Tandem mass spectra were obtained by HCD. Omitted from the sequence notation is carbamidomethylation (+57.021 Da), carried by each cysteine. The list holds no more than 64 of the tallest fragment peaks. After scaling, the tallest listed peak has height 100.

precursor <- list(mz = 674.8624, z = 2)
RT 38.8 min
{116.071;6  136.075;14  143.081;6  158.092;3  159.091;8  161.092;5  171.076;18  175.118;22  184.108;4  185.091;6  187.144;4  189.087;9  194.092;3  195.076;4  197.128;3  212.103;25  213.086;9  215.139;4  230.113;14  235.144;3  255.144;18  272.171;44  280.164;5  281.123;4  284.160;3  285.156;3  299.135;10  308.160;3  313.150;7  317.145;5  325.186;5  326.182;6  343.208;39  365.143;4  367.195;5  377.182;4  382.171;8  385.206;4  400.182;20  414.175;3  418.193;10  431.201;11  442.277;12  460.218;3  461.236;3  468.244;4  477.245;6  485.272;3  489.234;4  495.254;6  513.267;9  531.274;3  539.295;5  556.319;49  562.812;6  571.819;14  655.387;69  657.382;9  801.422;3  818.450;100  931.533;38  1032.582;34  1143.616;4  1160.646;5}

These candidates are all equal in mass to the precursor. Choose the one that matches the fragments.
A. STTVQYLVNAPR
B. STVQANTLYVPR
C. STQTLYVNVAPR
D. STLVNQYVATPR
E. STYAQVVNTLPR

STQTLYVNVAPR (C). Matching the b and y ions to the spectrum gives 6 for A, 4 for B, 14 for C, 4 for D and 4 for E.

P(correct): 99%
Peak annotations: 818.45 = y7; 655.39 = y6; 556.32 = y5; 272.17 = y2; 343.21 = y3; 931.53 = y8; 1032.58 = y9; 212.10 = int(TQ-18); 175.12 = y1; 400.18 = b4-18; 171.08 = b2-18; 255.14 = y2-17; 571.82 = y10-18^2+; 230.11 = int(TQ); 136.08 = imm(Y); 442.28 = y4; 418.19 = b4; 299.14 = b3-18; 513.27 = b5-18; 189.09 = b2; 326.18 = y3-17; 539.30 = y5-17; 317.15 = b3; 1160.65 = y10; 161.09 = a2; 215.14 = int(TL); 377.18 = int(YVN); 187.14 = int(TL-28); 1143.62 = y10-17; 531.27 = b5; 197.13 = int(TL-18); 801.42 = y7-17; 285.16 = int(NVA); 158.09 = y1-17